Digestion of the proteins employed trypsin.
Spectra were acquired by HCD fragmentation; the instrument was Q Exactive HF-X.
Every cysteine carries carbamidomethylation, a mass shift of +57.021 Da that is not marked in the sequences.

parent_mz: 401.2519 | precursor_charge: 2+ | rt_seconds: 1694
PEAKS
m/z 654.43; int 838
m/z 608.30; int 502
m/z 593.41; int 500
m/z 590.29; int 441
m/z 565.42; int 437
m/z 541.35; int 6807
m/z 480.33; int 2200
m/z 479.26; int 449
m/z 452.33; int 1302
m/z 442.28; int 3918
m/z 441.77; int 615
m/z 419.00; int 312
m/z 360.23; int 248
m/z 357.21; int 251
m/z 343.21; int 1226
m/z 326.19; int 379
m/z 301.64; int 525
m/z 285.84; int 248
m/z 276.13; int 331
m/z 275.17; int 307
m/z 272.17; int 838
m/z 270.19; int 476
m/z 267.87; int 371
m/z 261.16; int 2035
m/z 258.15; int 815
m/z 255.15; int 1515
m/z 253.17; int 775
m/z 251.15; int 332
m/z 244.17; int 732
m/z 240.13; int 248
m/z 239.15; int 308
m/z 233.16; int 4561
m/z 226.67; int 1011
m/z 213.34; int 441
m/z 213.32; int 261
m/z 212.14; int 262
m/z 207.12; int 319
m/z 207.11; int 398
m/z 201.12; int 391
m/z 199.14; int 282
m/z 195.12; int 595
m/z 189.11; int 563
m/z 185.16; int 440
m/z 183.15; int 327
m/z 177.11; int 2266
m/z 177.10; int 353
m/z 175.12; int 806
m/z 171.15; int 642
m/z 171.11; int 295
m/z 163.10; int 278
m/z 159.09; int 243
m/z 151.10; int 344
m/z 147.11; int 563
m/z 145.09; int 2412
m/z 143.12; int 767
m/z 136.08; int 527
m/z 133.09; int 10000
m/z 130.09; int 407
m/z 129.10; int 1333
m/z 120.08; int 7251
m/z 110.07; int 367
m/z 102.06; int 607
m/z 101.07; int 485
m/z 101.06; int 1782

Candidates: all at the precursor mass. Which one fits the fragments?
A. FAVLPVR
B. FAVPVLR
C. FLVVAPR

The answer is C. Ion types: b and y; matched: 2 for A, 2 for B and 8 for C.

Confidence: near certain
Assigned peaks: 120.08 F immonium, 143.12 internal VA-CO, 171.11 internal VA, 171.15 internal VV-CO, 175.12 y1, 199.14 internal VV, 233.16 a2, 255.15 y2-NH3, 261.16 b2, 272.17 y2, 326.19 y3-NH3, 343.21 y3, 360.23 b3, 442.28 y4, 541.35 y5, 654.43 y6